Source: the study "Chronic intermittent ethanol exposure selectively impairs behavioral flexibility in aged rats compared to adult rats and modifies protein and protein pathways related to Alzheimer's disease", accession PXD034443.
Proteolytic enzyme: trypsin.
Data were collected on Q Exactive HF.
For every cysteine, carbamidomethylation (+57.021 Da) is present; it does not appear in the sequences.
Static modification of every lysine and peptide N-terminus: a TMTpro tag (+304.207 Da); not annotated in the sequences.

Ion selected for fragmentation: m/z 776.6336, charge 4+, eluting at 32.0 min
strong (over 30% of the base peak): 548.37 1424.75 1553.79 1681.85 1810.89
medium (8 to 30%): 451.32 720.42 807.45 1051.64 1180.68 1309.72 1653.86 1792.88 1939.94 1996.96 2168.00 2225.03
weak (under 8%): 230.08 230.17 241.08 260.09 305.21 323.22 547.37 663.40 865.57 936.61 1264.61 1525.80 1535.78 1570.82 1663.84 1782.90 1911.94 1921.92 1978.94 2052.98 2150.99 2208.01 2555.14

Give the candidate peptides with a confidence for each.
QKAN(deam)EEDEQEEGGDGASGDPK
Assignment confidence: 99%

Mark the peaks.
mz,ion
548.37,y2
1553.79,b8
1810.89,b10
1681.85,b9
1424.75,b7
1939.94,b11
1309.72,b6
1051.64,b4
807.45,y5
451.32,y1
1180.68,b5
720.42,y4
1653.86,a9
1792.88,b10-H2O
1996.96,b12
936.61,b3
1921.92,b11-H2O
1663.84,b9-H2O
663.40,y3
1782.90,a10
1525.80,a8
260.09,int(SGD)
230.08,int(GGD)
865.57,b2
1911.94,a11
2150.99,b14-H2O
1978.94,b12-H2O
2208.01,b15-H2O
305.21,cleaved tag
1535.78,b8-H2O